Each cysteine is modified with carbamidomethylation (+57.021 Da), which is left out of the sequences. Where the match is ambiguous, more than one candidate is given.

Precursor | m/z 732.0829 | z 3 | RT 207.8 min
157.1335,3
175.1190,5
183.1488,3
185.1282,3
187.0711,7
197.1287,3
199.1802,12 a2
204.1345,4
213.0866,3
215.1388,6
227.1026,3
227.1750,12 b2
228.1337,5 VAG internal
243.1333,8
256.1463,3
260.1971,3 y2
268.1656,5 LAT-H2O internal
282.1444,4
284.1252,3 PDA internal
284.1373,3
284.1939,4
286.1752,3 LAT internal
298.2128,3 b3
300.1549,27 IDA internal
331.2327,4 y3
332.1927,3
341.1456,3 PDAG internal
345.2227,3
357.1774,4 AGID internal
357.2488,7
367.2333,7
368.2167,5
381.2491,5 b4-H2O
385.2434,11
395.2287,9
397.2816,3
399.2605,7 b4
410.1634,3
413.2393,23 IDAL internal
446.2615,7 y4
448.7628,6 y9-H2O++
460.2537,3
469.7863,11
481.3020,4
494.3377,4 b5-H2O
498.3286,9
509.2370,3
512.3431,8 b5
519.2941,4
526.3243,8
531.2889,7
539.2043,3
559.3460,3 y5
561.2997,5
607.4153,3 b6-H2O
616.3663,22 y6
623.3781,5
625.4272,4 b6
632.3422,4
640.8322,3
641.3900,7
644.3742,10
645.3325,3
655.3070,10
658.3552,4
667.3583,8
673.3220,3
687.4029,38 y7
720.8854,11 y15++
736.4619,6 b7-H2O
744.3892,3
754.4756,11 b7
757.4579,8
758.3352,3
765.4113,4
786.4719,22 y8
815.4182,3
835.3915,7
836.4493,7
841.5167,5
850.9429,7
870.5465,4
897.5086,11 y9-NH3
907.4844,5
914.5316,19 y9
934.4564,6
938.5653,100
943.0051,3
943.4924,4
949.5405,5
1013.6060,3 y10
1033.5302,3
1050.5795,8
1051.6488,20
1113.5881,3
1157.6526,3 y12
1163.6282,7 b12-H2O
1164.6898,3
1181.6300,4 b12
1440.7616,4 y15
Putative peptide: ILATLLEPDAGSVQVAGIDALK - 0.99
Modifications: none
Elemental formula: C98H168N24O32
Bonds covered: 16 of 21
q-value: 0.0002
Measured neutral mass: 2193.227 Da

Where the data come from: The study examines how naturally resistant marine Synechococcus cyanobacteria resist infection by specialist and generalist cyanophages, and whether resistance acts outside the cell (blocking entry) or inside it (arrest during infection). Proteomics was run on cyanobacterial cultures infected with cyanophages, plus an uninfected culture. Experimental condition: organism: Synechococcus; treatment: uninfected. Cleaved with trypsin. Fragmentation: HCD; instrument: Q Exactive.